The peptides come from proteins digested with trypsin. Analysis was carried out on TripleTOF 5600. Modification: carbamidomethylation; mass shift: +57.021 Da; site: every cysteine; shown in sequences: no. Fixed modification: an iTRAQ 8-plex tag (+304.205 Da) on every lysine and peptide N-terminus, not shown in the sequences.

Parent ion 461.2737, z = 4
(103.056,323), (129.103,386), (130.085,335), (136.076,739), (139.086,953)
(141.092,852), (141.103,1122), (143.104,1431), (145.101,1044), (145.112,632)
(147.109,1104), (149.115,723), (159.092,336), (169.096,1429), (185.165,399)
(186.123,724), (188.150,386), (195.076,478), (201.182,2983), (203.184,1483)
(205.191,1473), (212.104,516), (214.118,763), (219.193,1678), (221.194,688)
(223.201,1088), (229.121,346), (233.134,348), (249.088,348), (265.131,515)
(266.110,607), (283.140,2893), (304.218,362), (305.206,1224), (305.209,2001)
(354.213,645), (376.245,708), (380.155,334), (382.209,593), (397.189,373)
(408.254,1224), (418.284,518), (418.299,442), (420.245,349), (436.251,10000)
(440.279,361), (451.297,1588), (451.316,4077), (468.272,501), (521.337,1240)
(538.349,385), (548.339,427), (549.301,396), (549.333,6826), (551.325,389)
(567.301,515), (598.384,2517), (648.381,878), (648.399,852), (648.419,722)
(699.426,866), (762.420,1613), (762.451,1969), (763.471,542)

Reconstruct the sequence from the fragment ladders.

The neutral mass is 1841.066 Da for the 4+ precursor at m/z 461.2737.

y ions, from the C-terminus, starting at water plus a proton (19.018):
y1 451.316: +432.298 = K(+304.21)
y2 598.384: +147.068 = F
y3 699.426: +101.042 = T
From the end of the y ladder to the whole peptide (MH+): 1142.65 = residues left unassigned

Start at 1.007 (a proton) and follow the b series from the N-terminus:
b1 436.251: +435.244 = M with the terminal +304.21
b2 549.333: +113.082 = L/I
b3 648.399: +99.066 = V
b4 762.451: +114.052 = N

Joining the ladders at b 762.451 and y 699.426: 381.20 = residues left unassigned

Putting the steps together: MLVN{381.20}TFK. This is not a full sequence. L = Leu or Ile.

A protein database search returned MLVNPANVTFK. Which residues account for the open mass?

The gap of 381.20 is PANV, calculated 381.201.
Whole peptide: calculated 1841.069 Da, measured 1841.066.

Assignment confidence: 99%
Matched peaks: 451.316 y1 +K, 598.384 y2 +F, 699.426 y3 +T, 436.251 b1 +M, 549.333 b2 +L, 648.399 b3 +V, 762.451 b4 +N, 408.254 a1, 521.337 a2, 283.140 int(NPA), 382.209 int(VNPA), 305.209 tag ion